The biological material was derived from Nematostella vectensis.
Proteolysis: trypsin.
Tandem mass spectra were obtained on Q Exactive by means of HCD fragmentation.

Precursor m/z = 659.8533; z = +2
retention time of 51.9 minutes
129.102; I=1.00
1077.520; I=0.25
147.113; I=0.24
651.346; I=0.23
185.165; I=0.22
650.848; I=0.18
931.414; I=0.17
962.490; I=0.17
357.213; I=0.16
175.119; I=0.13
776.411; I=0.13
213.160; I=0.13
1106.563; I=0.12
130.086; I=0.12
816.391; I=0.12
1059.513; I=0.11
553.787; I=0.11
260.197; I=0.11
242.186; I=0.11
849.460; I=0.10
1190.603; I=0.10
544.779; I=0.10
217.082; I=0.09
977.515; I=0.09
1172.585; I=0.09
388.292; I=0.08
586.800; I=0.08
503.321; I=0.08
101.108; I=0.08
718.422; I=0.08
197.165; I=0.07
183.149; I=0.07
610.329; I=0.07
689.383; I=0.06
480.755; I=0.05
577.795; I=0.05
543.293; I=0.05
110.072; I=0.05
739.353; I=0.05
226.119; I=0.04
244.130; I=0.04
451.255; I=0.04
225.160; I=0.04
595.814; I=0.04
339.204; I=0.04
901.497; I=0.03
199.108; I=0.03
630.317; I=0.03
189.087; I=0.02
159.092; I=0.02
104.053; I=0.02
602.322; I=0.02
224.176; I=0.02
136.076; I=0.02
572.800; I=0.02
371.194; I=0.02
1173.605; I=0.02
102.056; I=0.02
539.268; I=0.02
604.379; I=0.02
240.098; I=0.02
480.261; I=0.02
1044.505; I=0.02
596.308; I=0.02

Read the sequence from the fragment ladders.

Charge 2+ and m/z 659.8533 put the neutral mass of the precursor at 1317.692 Da.

y series, read from the C-terminus, starting from water plus a proton (19.018):
y1 147.113: +128.095 = K
y2 260.197: +113.084 = L/I
y3 388.292: +128.095 = K
y4 503.321: +115.029 = D
y 689.383: +186.062 = a gap (could be W, or A + D, or E + G, in either order)
y 776.411: +87.028 = S
y 962.490: +186.079 = W
y 1077.520: +115.030 = D
y 1190.603: +113.083 = L/I
What remains between the final y ion and the whole peptide (MH+)? 128.10 = K

We read the b series from the N-terminus, starting from a proton (1.007):
b2 242.186: +241.179 = a gap (could be K + L/I, in either order)
b3 357.213: +115.027 = D
b4 543.293: +186.080 = W
b5 630.317: +87.024 = S
b 816.391: +186.074 = a gap (could be W, or A + D, or E + G, in either order)
b 931.414: +115.023 = D
b 1059.513: +128.099 = K
b 1172.585: +113.072 = L/I
Going from the last b ion to the whole peptide (MH+ minus water): 128.10 = K

Putting the steps together: KLDWS<186.074>DKLK. This is not a full sequence. Leu and Ile weigh the same, so both are written L.

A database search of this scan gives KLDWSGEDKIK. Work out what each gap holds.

The gap of 186.074 is GE, calculated 186.064.
Peptide mass: 1317.693 Da (calculated).

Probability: 99%
Ions assigned: 129.10 = y1-H2O, 1077.52 = y9, 147.11 = y1, 651.35 = precursor-NH3²⁺, 650.85 = precursor-H2O²⁺, 931.41 = b8, 962.49 = y8, 357.21 = b3, 776.41 = y7, 130.09 = y1-NH3, 816.39 = b7, 1059.51 = b9, 260.20 = y2, 242.19 = b2, 1190.60 = y10, 1172.59 = b10, 388.29 = y3, 586.80 = b10²⁺, 503.32 = y4, 101.11 = a1, 689.38 = y6, 577.80 = b10-H2O²⁺, 543.29 = b4, 244.13 = DK internal, 225.16 = b2-NH3, 339.20 = b3-H2O, 630.32 = b5, 159.09 = immonium W, 224.18 = b2-H2O, 102.06 = immonium E, 539.27 = y9²⁺